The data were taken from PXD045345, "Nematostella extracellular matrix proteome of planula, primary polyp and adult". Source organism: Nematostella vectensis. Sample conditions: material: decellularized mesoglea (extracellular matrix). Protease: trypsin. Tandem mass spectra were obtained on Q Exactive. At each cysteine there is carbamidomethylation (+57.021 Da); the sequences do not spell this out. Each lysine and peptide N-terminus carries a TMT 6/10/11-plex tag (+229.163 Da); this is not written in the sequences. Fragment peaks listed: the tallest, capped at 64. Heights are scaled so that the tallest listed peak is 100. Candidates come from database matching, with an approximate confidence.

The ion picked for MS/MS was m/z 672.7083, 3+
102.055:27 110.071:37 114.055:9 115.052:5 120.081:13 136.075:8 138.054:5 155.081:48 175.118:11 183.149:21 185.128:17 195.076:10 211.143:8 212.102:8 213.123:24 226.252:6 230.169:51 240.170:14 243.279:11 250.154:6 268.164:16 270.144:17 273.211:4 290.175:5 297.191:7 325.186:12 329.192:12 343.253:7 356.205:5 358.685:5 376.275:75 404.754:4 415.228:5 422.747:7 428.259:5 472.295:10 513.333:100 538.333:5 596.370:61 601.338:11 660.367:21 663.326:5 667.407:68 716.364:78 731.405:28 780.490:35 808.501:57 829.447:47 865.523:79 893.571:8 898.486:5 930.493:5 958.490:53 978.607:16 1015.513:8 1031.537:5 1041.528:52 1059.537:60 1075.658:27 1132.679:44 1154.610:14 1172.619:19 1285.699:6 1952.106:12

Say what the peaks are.
y1 376.275 | y2 513.333 | y3 660.367 | y4 731.405 | y5 2+ 422.747 | b1 343.253 | b2 472.295 | b3 601.338 | b4 716.364 | b5 829.447 | b6 958.490 | b7 1059.537 | b8 1172.619 | b9 1285.699 | y3-CH4SO 596.370 | y4-CH4SO 667.407 | y5-CH4SO 780.490 | y6-CH4SO 893.571 | b7-H2O 1041.528 | b8-H2O 1154.610 | a6 930.493 | a7 1031.537 | internal LA 185.128 | imm E 102.055 | imm H 110.071 | whole tag 230.169

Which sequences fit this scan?
1. LEEDIETLLAM[Oxidation]HK: near certain

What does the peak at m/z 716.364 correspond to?
What appears at m/z 716.364 is b4, namely the first 4 residues (LEED), charge 1+.

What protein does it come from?
Sas10 C-terminal domain-containing protein (NEMVEDRAFT_v1g102277, A7S2X4), residues 100 to 112.

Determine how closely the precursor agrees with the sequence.
From the calculated m/z, 672.7078, an error of +0.8 ppm follows.